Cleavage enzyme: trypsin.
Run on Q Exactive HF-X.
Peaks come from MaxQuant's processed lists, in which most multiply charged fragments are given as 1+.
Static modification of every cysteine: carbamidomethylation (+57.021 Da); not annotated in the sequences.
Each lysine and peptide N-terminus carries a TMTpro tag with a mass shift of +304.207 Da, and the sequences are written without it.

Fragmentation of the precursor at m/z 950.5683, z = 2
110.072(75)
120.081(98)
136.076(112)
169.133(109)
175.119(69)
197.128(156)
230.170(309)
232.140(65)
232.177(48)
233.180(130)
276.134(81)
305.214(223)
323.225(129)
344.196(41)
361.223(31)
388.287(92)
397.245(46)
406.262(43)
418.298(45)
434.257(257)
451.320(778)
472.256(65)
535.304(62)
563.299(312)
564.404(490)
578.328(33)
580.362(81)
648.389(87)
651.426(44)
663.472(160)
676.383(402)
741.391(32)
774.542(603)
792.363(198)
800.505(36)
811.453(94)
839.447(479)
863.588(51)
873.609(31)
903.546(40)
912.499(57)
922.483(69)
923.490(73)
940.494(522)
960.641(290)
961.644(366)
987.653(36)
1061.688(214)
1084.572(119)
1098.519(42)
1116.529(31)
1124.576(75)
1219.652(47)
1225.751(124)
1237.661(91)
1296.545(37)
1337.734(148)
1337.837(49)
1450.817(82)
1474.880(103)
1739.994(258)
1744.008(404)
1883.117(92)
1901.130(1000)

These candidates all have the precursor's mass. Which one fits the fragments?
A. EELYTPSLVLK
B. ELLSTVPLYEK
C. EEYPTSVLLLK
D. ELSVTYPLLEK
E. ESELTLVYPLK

Selected: A, EELYTPSLVLK. b and y ions that find a matching peak: 14 for A, 3 for B, 5 for C, 3 for D and 3 for E.

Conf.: 99%
Fragment ions:
- Y immonium, 136.076
- tag ion, 305.214
- PSLV internal, 397.245
- a1, 406.262
- b1, 434.257
- y1, 451.320
- a2, 535.304
- b2, 563.299
- y2, 564.404
- a3, 648.389
- y3, 663.472
- b3, 676.383
- a4, 811.453
- b4, 839.447
- y5, 863.588
- a5, 912.499
- b5-18, 922.483
- b5-18 isotope, 923.490
- b5, 940.494
- y6, 960.641
- y7, 1061.688
- b7, 1124.576
- b8-18, 1219.652
- b8, 1237.661
- y9, 1337.837